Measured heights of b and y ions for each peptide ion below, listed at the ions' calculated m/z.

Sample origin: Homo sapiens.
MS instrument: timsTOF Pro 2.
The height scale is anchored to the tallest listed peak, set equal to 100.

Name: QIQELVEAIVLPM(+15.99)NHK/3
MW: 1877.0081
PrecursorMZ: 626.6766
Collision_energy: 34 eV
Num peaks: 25
321.655 65 y(5)++
370.208 41 b(3)
378.197 80 y(6)++
398.215 27 y(3)
427.731 31 y(7)++
484.273 73 y(8)++
499.251 42 b(4)
519.792 24 y(9)++
545.250 9 y(4)
584.313 41 y(10)++
612.335 32 b(5)
642.303 100 y(5)
690.389 47 y(12)++
711.404 45 b(6)
755.387 28 y(6)
840.446 39 b(7)
854.455 65 y(7)
911.483 79 b(8)
967.539 30 y(8)
1024.567 34 b(9)
1038.576 28 y(9)
1123.636 22 b(10)
1167.619 5 y(10)
1266.688 17 y(11)
1333.773 4 b(12)

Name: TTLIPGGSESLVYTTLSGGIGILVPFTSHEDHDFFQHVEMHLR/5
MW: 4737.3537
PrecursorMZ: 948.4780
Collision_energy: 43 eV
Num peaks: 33
203.103 22 b(2)
288.203 48 y(2)
316.187 66 b(3)
425.262 39 y(3)
429.271 85 b(4)
526.324 21 b(5)
640.366 31 b(7)
672.338 51 y(10)++
685.345 43 y(5)
727.398 52 b(8)
729.851 47 y(11)++
784.413 47 y(6)
856.441 33 b(9)
920.415 29 y(14)++
921.472 31 y(7)
943.473 29 b(10)
988.945 57 y(15)++
1032.461 34 y(16)++
1049.531 24 y(8)
1056.557 5 b(11)
1082.984 43 y(17)++
1155.626 76 b(12)
1156.519 51 y(18)++
1196.599 31 y(9)
1205.045 75 y(19)++
1254.579 82 y(20)++
1311.121 100 y(21)++
1318.689 28 b(13)
1367.663 39 y(22)++
1396.174 34 y(23)++
1452.716 35 y(24)++
1458.695 60 y(11)
1509.738 43 y(26)++

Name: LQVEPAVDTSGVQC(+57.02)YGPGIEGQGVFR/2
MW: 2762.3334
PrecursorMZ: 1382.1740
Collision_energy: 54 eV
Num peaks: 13
341.218 72 b(3)
470.261 58 b(4)
478.277 66 y(4)
638.351 73 b(6)
663.357 100 y(6)
737.419 74 b(7)
792.400 32 y(7)
852.446 25 b(8)
953.494 40 b(9)
1059.558 82 y(10)
1116.580 46 y(11)
1196.616 45 b(12)
1567.732 48 y(14)

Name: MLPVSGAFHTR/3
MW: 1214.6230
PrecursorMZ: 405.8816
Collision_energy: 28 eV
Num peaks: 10
245.132 44 b(2)
413.226 38 y(3)
441.253 4 b(4)
486.257 21 y(9)++
542.799 44 y(10)++
560.294 100 y(4)
631.331 22 y(5)
688.353 53 y(6)
775.385 69 y(7)
874.453 56 y(8)

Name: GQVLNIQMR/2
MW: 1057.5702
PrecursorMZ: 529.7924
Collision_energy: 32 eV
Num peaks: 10
285.156 21 b(3)
306.159 18 y(2)
398.240 27 b(4)
434.218 20 y(3)
512.283 16 b(5)
547.302 40 y(4)
661.345 48 y(5)
774.429 37 y(6)
873.497 100 y(7)
884.466 12 b(8)

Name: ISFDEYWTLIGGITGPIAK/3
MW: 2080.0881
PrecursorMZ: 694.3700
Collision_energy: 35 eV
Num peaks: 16
428.287 12 y(4)
485.308 27 y(5)
586.356 48 y(6)
592.261 35 b(5)
699.440 35 y(7)
755.325 22 b(6)
756.461 47 y(8)
813.483 100 y(9)
926.567 39 y(10)
941.404 29 b(7)
1039.651 25 y(11)
1042.452 29 b(8)
1140.699 31 y(12)
1155.536 23 b(9)
1382.663 25 b(12)
1618.884 4 y(15)

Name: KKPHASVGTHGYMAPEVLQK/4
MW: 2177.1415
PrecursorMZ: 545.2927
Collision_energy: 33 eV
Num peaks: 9
388.255 38 y(3)
487.324 77 y(4)
491.309 44 b(4)
632.333 74 b(12)++
713.419 100 y(6)
844.427 73 y(16)++
846.420 6 b(16)++
895.954 65 b(17)++
912.957 59 y(17)++

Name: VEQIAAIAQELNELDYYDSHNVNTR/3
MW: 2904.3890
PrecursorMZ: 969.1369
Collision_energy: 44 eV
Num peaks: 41
229.118 24 b(2)
276.167 22 y(2)
357.177 86 b(3)
390.210 34 y(3)
414.210 27 y(7)++
470.261 54 b(4)
471.723 34 y(8)++
489.278 13 y(4)
541.298 44 b(5)
553.255 46 y(9)++
603.321 17 y(5)
612.335 100 b(6)
634.786 20 y(10)++
692.300 25 y(11)++
725.419 88 b(7)
740.380 12 y(6)
748.842 18 y(12)++
796.456 20 b(8)
813.363 25 y(13)++
827.412 21 y(7)
870.385 28 y(14)++
924.515 27 b(9)
926.927 57 y(15)++
942.439 26 y(8)
991.448 31 y(16)++
1053.557 25 b(10)
1055.477 67 y(17)++
1090.996 83 y(18)++
1105.502 12 y(9)
1147.538 86 y(19)++
1166.642 7 b(11)
1183.056 45 y(20)++
1218.575 41 y(21)++
1258.601 2 b(22)++
1268.565 14 y(10)
1275.117 25 y(22)++
1339.146 37 y(23)++
1383.592 10 y(11)
1403.668 12 y(24)++
1496.676 6 y(12)
1625.719 4 y(13)

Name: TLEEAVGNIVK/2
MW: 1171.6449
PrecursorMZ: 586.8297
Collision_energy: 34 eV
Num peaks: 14
215.139 47 b(2)
344.182 26 b(3)
359.265 51 y(3)
473.224 52 b(4)
473.308 49 y(4)
530.330 33 y(5)
544.261 44 b(5)
629.398 55 y(6)
643.330 60 b(6)
700.435 100 y(7)
814.394 36 b(8)
829.478 76 y(8)
958.520 28 y(9)
1071.604 23 y(10)

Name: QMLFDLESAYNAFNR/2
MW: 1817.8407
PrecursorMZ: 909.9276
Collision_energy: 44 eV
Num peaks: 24
260.106 52 b(2)
289.162 53 y(2)
373.190 56 b(3)
436.230 60 y(3)
507.267 25 y(4)
520.259 38 b(4)
621.310 93 y(5)
635.286 46 b(5)
748.370 39 b(6)
784.374 100 y(6)
855.411 84 y(7)
877.412 38 b(7)
942.443 90 y(8)
964.444 16 b(8)
1035.482 22 b(9)
1071.485 49 y(9)
1184.569 36 y(10)
1198.545 34 b(10)
1299.596 54 y(11)
1312.588 8 b(11)
1383.625 21 b(12)
1446.665 28 y(12)
1530.693 20 b(13)
1559.749 12 y(13)

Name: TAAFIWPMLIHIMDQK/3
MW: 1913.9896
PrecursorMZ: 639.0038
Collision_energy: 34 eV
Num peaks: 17
244.129 100 b(3)
275.171 47 y(2)
391.198 82 b(4)
504.282 7 b(5)
521.239 44 y(4)
613.325 55 y(10)++
634.323 41 y(5)
706.365 83 y(11)++
762.907 69 y(12)++
763.407 83 b(13)++
771.382 68 y(6)
836.441 48 y(13)++
871.960 90 y(14)++
884.466 58 y(7)
997.550 35 y(8)
1128.590 52 y(9)
1225.643 81 y(10)